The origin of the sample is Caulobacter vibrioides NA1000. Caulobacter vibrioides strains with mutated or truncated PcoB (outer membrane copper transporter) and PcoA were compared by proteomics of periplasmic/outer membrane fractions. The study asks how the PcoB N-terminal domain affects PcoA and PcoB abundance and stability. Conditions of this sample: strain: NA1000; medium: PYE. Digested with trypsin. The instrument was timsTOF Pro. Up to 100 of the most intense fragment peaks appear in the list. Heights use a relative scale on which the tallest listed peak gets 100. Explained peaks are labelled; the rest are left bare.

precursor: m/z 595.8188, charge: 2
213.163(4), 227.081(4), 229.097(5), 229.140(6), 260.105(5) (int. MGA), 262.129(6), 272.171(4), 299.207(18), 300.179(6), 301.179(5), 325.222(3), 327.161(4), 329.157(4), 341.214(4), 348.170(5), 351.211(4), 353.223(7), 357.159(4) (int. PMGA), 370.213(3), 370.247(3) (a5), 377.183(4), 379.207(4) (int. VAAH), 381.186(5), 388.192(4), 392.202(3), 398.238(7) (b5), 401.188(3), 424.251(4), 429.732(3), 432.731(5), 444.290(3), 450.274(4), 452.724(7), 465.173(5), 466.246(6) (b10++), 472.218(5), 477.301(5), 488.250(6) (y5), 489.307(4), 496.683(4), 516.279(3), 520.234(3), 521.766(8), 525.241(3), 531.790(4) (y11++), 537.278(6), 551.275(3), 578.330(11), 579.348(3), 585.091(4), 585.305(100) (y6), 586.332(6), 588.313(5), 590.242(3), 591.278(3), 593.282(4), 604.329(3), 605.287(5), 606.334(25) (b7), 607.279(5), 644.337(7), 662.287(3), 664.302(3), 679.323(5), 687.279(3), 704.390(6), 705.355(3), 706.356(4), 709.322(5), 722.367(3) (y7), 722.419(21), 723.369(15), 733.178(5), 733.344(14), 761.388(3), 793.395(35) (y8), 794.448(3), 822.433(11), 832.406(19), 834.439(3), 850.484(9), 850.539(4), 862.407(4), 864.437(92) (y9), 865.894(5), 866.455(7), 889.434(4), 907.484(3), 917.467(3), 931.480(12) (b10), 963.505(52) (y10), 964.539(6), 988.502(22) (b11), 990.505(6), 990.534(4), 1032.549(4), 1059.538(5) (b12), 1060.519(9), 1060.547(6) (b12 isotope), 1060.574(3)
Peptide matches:
- AGVVAAHPPMGAL, probability 99%
Chemical formula: C53H87N15O14S; Share of listed intensity explained: 47%; Cleavages seen: 10 of 12; Protein match: AtzE family amidohydrolase (CCNA_02696, A0A0H3CAH9); Taxon: Caulobacter vibrioides; Precursor neutral mass: 1189.623 Da; Residues the ladder does not order: A1-G2, P9-M10